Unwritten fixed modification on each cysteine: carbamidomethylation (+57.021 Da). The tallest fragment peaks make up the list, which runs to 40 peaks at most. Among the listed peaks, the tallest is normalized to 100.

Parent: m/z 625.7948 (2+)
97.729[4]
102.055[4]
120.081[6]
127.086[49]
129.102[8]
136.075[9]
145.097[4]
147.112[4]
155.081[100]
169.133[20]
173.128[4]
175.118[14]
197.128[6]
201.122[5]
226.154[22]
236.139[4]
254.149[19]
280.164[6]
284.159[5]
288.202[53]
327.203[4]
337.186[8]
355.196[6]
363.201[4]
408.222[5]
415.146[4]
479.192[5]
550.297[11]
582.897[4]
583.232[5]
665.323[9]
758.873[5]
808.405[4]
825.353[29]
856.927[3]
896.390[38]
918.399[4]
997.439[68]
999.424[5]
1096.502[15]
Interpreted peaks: 175.118 y1 | 288.202 y2 | 550.297 y4 | 665.323 y5 | 825.353 y6 | 896.390 y7 | 997.439 y8 | 1096.502 y9 | 155.081 b2 | 254.149 b3 | 355.196 b4 | 236.139 b3-H2O | 337.186 b4-H2O | 408.222 b5-H2O | 127.086 a2 | 226.154 a3 | 327.203 a4 | 169.133 internal PV-CO | 173.128 internal VT-CO | 197.128 internal PV | 201.122 internal VT | 120.081 imm. F
Best hit: GPVTACDFDLR (confidence 99%)
Modified residues: only the fixed ones | Theoretical neutral mass: 1249.5761 Da | Share of listed intensity explained: 85% | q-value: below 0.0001 | Protein: Dedicator of cytokinesis protein 8 (DOCK8, Q8NF50) | Observed mass: 1249.575 Da | Order not shown by the fragments: G1-P2, F8-D9

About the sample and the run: organism=Homo sapiens. Experimental condition: strain: M9-ENL1; material: cell lysate; extract: neutravidin pull-down with biotinylated micheliolide probe. The proteins underwent trypsin digestion. Peptides were fragmented with HCD and the spectra were recorded on Q Exactive Plus.